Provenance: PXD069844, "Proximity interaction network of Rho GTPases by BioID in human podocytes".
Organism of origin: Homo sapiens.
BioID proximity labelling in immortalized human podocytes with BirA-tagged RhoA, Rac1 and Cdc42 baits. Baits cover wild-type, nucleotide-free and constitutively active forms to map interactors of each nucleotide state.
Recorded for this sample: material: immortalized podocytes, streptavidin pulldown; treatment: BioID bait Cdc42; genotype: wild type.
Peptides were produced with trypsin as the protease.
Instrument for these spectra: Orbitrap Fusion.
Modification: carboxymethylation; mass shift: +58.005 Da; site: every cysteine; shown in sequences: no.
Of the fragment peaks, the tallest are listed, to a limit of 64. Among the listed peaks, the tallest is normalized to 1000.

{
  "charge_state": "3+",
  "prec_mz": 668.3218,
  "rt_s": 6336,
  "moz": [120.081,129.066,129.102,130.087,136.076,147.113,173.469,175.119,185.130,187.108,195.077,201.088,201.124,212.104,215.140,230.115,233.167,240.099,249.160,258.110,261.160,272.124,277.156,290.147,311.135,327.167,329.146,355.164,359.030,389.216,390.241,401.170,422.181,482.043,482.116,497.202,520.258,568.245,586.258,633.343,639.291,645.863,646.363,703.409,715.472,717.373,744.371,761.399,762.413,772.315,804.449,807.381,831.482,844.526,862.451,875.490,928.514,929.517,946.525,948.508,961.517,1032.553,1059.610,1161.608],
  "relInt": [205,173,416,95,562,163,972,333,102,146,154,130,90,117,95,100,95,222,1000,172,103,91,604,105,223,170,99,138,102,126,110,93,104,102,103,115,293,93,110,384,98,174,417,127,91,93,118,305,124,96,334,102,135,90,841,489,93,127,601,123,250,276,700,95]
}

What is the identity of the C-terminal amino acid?
Arginine, i.e. R.

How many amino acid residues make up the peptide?
Peptide length = 19 residues.

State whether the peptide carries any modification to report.
None to report.

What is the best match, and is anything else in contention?
EQAGEAEGAQAVTQLMVDR
Confidence: confident, 99%

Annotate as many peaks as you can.
* 175.119 = y1+
* 230.115 = a2+
* 240.099 = b2-H2O+
* 258.110 = b2+
* 290.147 = y2+
* 311.135 = b3-H2O+
* 329.146 = b3+
* 389.216 = y3+
* 497.202 = b5-H2O+
* 520.258 = y4+
* 568.245 = b6-H2O+
* 633.343 = y5+
* 744.371 = y6-NH3+
* 761.399 = y6+
* 772.315 = b8+
* 862.451 = y7+
* 961.517 = y8+
* 1032.553 = y9+

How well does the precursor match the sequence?
Since the calculated m/z is 668.3215, the error works out to +0.5 ppm.